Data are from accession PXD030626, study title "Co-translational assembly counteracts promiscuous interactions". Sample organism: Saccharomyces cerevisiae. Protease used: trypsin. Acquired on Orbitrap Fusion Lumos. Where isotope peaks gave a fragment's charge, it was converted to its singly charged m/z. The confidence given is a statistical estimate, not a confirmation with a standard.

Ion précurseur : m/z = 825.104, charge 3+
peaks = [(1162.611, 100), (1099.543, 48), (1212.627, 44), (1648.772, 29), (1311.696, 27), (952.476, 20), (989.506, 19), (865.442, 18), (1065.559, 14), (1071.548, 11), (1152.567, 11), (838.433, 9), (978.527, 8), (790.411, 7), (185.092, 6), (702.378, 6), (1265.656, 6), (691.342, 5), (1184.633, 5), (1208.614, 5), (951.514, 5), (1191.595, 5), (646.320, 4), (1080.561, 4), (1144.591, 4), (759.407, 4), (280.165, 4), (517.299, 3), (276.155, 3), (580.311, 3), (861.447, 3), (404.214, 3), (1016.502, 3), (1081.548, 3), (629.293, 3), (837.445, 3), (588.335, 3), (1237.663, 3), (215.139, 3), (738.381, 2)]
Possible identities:
  SELLHGTVDFLVPSIYNAIQEK, near certain
Mods: none
Calculated monoisotopic mass: 2472.2900 Da
Explained intensity: 72%
Organism: Saccharomyces cerevisiae
Measured neutral mass: 2472.290 Da
Peak assignments: 185.09 (int. PS) | 276.16 (y2) | 404.21 (y3) | 517.30 (y4) | 580.31 (b5) | 588.34 (y5) | 646.32 (int. PSIYNA) | 702.38 (y6) | 738.38 (b7) | 837.45 (b8) | 865.44 (y7) | 952.48 (b9) | 978.53 (y8) | 1065.56 (y9) | 1071.55 (a10) | 1099.54 (b10) | 1144.59 (y10-H2O) | 1162.61 (y10) | 1184.63 (y21-H2O++) | 1212.63 (b11) | 1311.70 (b12)